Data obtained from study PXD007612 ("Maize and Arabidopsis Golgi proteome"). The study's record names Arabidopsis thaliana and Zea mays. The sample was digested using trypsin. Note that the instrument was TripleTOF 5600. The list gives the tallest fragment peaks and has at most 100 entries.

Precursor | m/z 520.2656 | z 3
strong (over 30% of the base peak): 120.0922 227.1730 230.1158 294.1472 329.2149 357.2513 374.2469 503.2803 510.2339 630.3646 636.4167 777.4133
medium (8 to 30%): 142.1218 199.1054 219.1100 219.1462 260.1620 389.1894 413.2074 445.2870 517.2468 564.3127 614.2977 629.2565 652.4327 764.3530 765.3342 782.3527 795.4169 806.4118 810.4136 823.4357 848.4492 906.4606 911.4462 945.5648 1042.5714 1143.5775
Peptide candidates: {"ADTQTPPAFASDPLK": "secure"}
Molecular formula: C69H107N17O24 | Mass error: +4.8 ppm | Share of listed intensity explained: 32% | Observed mass: 1557.775 Da | Order not shown by the fragments: A1-Q4, A10-D12, P13-K15
Assigned peaks: 357.2513 y3 +PLK | 630.3646 y6 +ASD | 777.4133 y7 +F | 848.4492 y8 +A | 1042.5714 y10 +PP | 1143.5775 y11 +T | 614.2977 b6 | 782.3527 b8 +PA | 764.3530 b8-H2O | 765.3342 b8-NH3 | 911.4462 b9-H2O | 413.2074 int SDPL